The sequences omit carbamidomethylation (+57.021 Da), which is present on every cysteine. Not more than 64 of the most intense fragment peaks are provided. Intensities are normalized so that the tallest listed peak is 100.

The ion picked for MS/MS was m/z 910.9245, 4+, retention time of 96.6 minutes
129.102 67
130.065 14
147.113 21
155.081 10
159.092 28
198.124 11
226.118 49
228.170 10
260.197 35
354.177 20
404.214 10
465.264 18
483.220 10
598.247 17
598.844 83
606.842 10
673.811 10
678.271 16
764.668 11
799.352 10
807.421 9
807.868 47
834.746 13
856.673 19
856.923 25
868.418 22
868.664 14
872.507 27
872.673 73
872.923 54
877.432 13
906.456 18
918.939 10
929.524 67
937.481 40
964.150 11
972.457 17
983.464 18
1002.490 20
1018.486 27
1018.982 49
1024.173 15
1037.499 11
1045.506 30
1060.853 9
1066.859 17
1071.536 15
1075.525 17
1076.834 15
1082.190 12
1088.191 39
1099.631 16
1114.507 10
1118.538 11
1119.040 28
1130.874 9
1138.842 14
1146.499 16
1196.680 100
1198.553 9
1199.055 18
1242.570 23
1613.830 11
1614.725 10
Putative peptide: KVPTSNTEGGWSCSLAEYIRHN[Deamidated]DMPIYEAADK, probability 0.80
Observed mass: 3639.669 Da
What each peak is:
129.102 67 y1-H2O
130.065 14 ?
147.113 21 y1
155.081 10 ?
159.092 28 imm W
198.124 11 ?
226.118 49 ?
228.170 10 b2
260.197 35 ?
354.177 20 ?
404.214 10 y4
465.264 18 ?
483.220 10 ?
598.247 17 ?
598.844 83 ?
606.842 10 ?
673.811 10 ?
678.271 16 ?
764.668 11 ?
799.352 10 ?
807.421 9 ?
807.868 47 ?
834.746 13 ?
856.673 19 ?
856.923 25 ?
868.418 22 ?
868.664 14 ?
872.507 27 ?
872.673 73 ?
872.923 54 ?
877.432 13 ?
906.456 18 y8
918.939 10 y15++
929.524 67 ?
937.481 40 ?
964.150 11 ?
972.457 17 ?
983.464 18 y16++
1002.490 20 ?
1018.486 27 ?
1018.982 49 y17++
1024.173 15 ?
1037.499 11 y9
1045.506 30 ?
1060.853 9 ?
1066.859 17 ?
1071.536 15 ?
1075.525 17 y18++
1076.834 15 ?
1082.190 12 ?
1088.191 39 ?
1099.631 16 ?
1114.507 10 ?
1118.538 11 ?
1119.040 28 b20++
1130.874 9 ?
1138.842 14 ?
1146.499 16 ?
1196.680 100 ?
1198.553 9 ?
1199.055 18 y20++
1242.570 23 y21++
1613.830 11 ?
1614.725 10 ?

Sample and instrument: Digestion: trypsin. The measurements used Orbitrap Exploris 480 as the mass spectrometer and HCD for fragmentation.